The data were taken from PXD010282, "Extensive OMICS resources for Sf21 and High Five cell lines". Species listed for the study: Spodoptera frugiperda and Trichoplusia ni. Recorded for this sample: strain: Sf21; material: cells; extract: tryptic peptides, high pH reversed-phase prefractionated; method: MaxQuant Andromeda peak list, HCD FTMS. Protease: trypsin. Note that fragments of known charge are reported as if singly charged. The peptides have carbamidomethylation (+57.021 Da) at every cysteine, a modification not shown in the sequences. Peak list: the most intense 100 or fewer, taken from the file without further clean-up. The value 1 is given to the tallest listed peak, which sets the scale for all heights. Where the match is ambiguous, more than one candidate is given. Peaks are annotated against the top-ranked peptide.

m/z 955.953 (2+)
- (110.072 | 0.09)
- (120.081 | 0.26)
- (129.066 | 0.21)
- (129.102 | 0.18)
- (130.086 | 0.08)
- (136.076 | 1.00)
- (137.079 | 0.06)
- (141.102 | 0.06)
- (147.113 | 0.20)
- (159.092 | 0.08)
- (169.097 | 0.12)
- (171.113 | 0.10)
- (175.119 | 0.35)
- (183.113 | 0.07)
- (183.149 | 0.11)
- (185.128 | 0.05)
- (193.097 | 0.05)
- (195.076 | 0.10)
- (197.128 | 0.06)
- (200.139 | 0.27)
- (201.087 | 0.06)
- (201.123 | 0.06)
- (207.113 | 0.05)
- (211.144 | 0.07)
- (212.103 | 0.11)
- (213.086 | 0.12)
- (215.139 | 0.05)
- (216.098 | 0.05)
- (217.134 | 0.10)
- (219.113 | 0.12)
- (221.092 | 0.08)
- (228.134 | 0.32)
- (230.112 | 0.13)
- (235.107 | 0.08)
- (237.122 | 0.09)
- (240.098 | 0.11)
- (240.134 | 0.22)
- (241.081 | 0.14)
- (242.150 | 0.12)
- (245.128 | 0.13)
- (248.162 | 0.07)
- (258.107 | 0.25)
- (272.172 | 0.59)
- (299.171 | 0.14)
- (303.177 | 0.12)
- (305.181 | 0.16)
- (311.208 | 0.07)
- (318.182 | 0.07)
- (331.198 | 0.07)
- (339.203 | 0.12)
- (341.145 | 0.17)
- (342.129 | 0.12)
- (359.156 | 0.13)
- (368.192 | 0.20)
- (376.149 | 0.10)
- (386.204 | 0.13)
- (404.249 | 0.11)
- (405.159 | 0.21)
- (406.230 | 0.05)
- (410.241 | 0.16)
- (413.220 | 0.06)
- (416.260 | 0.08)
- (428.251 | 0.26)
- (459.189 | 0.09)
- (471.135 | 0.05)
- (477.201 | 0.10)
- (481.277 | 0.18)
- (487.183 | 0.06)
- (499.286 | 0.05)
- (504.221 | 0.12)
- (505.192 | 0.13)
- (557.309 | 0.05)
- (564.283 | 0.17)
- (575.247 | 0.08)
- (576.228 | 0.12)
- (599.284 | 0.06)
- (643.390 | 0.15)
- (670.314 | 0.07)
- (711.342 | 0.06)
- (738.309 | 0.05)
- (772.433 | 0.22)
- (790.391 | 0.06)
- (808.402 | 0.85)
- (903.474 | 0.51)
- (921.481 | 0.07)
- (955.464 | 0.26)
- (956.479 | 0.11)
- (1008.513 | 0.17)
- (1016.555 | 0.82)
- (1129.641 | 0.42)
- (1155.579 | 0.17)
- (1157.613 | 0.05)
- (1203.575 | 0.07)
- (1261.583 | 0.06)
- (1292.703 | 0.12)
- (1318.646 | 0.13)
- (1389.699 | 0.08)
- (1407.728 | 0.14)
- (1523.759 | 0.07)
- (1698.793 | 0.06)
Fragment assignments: 120.081 -> imm F, 129.102 -> y1-H2O, 130.086 -> y1-NH3, 136.076 -> imm Y, 137.079 -> imm Y iso1, 147.113 -> y1, 230.112 -> a2, 240.098 -> b2-H2O, 241.081 -> b2-NH3, 248.162 -> y2, 258.107 -> b2, 305.181 -> y3, 341.145 -> b3-H2O, 342.129 -> b3-NH3, 359.156 -> b3, 404.249 -> y4, 405.159 -> int(PFC), 505.192 -> b4-NH3, 564.283 -> y5, 575.247 -> b5-H2O, 576.228 -> b5-NH3, 711.342 -> y6, 738.309 -> b6-H2O, 790.391 -> y7-H2O, 808.402 -> y7, 903.474 -> y8-H2O, 921.481 -> y8, 1008.513 -> y9, 1155.579 -> y10, 1318.646 -> y11, 1389.699 -> y12
Matches: {"QETYAYFSLPFCVGTK": "99%"}
Mods: only the fixed ones
Elemental formula: C89H127N19O26S
Calculated monoisotopic mass: 1909.8920 Da
Intensity explained: 40%
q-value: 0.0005
Stretches of unproven order: Q1-E2